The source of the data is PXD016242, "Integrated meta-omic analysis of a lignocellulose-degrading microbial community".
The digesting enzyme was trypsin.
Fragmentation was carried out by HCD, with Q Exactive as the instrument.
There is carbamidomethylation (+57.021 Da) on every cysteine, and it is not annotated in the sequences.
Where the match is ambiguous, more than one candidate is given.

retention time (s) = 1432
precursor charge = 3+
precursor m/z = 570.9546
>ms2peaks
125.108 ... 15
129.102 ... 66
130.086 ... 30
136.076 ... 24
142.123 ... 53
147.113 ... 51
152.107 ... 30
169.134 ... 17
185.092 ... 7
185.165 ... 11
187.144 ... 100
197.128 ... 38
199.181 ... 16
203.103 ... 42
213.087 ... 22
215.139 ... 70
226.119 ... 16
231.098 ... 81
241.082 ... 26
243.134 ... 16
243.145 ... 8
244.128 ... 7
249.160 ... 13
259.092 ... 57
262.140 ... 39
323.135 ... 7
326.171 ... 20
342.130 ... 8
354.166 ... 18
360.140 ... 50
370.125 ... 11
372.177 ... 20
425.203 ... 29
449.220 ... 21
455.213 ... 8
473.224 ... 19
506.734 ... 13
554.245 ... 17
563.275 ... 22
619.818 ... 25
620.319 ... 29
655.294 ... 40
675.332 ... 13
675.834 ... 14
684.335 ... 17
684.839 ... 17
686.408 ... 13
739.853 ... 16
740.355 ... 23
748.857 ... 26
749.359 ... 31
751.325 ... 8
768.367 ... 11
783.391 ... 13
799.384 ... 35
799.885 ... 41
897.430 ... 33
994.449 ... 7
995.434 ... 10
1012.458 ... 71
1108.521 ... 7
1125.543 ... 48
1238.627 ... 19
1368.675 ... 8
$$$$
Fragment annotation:
mz,ion
147.113,y1
262.140,y2
425.203,y3
554.245,y4
655.294,y5
783.391,y6
897.430,y7
449.220,y7^2
1012.458,y8
506.734,y8^2
1125.543,y9
563.275,y9^2
1238.627,y10
619.818,y10^2
684.335,y11^2
748.857,y12^2
799.384,y13^2
215.139,b2
473.224,b4
129.102,y1-H2O
130.086,y1-NH3
244.128,y2-H2O
994.449,y8-H2O
995.434,y8-NH3
1108.521,y9-NH3
675.332,y11-H2O^2
739.853,y12-H2O^2
197.128,b2-H2O
326.171,b3-H2O
455.213,b4-H2O
187.144,a2
203.103,internal TE-CO
213.087,internal TE-H2O
231.098,internal TE
241.082,internal EE-H2O
243.134,internal EL
243.145,internal NK
259.092,internal EE
342.130,internal TEE-H2O
354.166,internal EEL-H2O
360.140,internal TEE
372.177,internal EEL
136.076,imm(Y)
620.319,y10^2 iso1
675.834,y11-H2O^2 iso1
684.839,y11^2 iso1
740.355,y12-H2O^2 iso1
749.359,y12^2 iso1
799.885,y13^2 iso1
Match: LTEELLDNKTEYDK
Certainty: 99%
Close rivals: n/a
Modifications: none
Monoisotopic mass: 1709.8360 Da
Precursor mass error: +3.5 ppm
Matched intensity: 86%
Backbone bonds with an ion: 13 of 13
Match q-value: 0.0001
Protein's organism: Acetivibrio thermocellus
Precursor neutral mass: 1709.842 Da
Order not shown by the fragments: none